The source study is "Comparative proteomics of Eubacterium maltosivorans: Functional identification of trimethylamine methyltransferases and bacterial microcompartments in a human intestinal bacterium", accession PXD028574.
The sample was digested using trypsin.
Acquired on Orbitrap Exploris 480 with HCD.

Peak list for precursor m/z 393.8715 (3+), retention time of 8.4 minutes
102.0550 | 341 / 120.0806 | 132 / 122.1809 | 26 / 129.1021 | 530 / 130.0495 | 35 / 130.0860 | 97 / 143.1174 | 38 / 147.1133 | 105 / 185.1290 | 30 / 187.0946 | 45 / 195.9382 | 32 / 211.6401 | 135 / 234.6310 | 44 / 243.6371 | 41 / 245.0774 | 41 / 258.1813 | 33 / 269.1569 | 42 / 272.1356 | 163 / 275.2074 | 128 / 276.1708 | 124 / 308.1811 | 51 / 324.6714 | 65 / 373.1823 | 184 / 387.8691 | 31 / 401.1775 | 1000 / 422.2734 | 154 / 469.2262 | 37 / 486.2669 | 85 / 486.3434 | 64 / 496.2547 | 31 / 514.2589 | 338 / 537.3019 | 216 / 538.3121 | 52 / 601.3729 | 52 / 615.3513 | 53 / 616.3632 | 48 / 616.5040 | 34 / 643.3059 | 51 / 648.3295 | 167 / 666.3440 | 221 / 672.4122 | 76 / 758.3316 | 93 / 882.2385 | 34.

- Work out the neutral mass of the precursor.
  1178.593 Da; that is (m/z − 1.00728) times 3.

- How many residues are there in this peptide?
  Its length is 9 residues.

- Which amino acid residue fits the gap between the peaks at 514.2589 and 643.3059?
  A gap of 129.0470 fits glutamate (E), residue mass 129.0426.

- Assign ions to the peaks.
  102.06 → imm(E)
120.08 → imm(F)
129.10 → y1-H2O
130.09 → y1-NH3
147.11 → y1
211.64 → y3++
245.08 → int. DE
258.18 → y2-NH3
269.16 → y4++
272.14 → b2
275.21 → y2
276.17 → int. FK
324.67 → y5-H2O++
373.18 → a3
387.87 → p-H2O+++
401.18 → b3
422.27 → y3
486.27 → a4
496.25 → b4-H2O
514.26 → b4
537.30 → y4
643.31 → b5
648.33 → y5-H2O
666.34 → y5
758.33 → b6

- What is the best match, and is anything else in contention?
  RDEIEDFKK (confidence 99%)

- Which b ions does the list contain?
  b2, b3, b4, b5 and b6.

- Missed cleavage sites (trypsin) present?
  2: after R1 and K8.